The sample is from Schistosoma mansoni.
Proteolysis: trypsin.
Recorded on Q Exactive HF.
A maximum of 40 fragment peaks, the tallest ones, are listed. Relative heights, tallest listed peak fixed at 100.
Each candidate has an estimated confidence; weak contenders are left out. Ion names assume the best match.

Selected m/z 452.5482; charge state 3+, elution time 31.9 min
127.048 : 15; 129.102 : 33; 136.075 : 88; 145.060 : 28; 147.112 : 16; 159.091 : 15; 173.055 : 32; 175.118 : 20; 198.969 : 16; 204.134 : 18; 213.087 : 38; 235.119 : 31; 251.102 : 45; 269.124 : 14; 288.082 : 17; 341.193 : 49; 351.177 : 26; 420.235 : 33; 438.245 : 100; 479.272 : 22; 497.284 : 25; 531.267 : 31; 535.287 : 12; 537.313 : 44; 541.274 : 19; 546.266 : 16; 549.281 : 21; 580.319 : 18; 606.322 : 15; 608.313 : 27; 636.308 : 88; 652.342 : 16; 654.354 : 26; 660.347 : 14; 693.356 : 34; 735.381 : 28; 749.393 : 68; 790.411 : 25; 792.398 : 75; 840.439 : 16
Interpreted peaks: {"y1-H2O": 129.102, "y1": 147.112, "immonium W": 159.091, "y2": 204.134, "y3": 341.193, "y5": 541.274, "y6": 654.354, "y7": 840.439}
Peptide candidates:
1) ASNGDAWLEAHGK [90%]
Mods: none | Chemical formula: C58H86N18O20 | Theoretical neutral mass: 1354.6266 Da | Error: -2.8 ppm | Explained intensity: 15% | Bond coverage: 6 of 12 | From protein: Putative heat shock protein 70 (Hsp70) (A0A3Q0KK62) | Protein positions: 124-136 | Neutral mass: 1354.623 Da
Apparently also in the isolation window: LPSAPQYK (2+, m/z 452.25): y4 535.287, y5 606.322, y6 693.356, y7 790.411